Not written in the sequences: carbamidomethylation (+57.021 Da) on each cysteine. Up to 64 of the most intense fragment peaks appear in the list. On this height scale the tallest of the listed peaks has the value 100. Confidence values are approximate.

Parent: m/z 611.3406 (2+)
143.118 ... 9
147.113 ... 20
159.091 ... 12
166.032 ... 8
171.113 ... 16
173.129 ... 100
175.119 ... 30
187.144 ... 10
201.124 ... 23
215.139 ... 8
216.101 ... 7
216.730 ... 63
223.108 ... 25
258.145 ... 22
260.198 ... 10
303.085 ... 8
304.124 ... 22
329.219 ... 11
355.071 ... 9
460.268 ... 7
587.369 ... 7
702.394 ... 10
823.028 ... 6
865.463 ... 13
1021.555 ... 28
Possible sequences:
  SIGVYDVVELK, probability 99%
Mods: none
Error: +1.1 ppm
Bonds covered: 7 of 10
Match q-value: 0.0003
Order not fixed by the main ion series: S1-I2, V7-E9
Fragment matches: a2 at 173.129; y9 at 1021.555; b2 at 201.124; b3 at 258.145; y1 at 147.113; IG internal at 171.113; y7 at 865.463; y2 at 260.198; y6 at 702.394; IG-CO internal at 143.118; y5 at 587.369

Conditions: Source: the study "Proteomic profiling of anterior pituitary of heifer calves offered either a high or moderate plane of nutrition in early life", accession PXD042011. Taxonomy: Bos taurus. The sample: material: anterior pituitary; time: 21 weeks of age. Protease: trypsin. Spectra were recorded on Q Exactive HF using HCD fragmentation.